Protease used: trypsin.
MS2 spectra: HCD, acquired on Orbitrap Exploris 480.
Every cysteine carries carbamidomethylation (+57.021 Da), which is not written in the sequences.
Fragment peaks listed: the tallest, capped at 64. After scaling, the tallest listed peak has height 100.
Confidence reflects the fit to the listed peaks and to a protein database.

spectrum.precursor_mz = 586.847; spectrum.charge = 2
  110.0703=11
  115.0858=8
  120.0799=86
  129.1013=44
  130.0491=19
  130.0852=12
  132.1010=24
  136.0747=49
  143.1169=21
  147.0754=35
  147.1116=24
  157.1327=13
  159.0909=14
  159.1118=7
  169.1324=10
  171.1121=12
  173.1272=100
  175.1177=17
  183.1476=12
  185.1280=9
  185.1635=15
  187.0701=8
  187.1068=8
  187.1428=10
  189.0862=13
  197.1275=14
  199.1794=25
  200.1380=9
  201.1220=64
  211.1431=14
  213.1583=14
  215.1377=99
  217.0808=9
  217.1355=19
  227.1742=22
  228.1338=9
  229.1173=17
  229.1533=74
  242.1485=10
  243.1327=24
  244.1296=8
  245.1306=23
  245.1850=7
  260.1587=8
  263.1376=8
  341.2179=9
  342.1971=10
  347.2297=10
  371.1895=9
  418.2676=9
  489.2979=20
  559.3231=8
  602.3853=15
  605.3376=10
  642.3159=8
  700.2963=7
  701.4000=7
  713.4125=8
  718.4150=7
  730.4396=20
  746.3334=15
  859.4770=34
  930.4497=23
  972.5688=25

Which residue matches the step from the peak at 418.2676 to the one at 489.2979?
Gap of 71.0303 observed, consistent with residue mass 71.0371 for alanine (A).

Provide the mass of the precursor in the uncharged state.
1171.679 Da, found by subtracting 1.00728 from the m/z and multiplying the difference by 2.

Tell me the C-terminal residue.
That is lysine (K).

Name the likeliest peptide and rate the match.
SIIEQIAATVK, probability 98%

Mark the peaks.
173.1272: a2, 229.1533: y2-NH3, 201.1220: b2, 129.1013: y1-H2O, 859.4770: y8, 972.5688: y9, 147.1116: y1, 730.4396: y7, 489.2979: y5, 602.3853: y6, 130.0852: y1-NH3, 347.2297: y3, 371.1895: IEQ internal, 418.2676: y4, 244.1296: AAT internal, 713.4125: y7-NH3

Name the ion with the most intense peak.
m/z 173.1272 is a2: the first 2 residues (SI), charge 1+, minus CO.

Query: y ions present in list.
y1, y3, y4, y5, y6, y7, y8 and y9.

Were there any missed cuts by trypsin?
None.

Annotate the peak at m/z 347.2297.
The peak at m/z 347.2297 is assigned to y3, which represents the last 3 residues (TVK), charge 1+.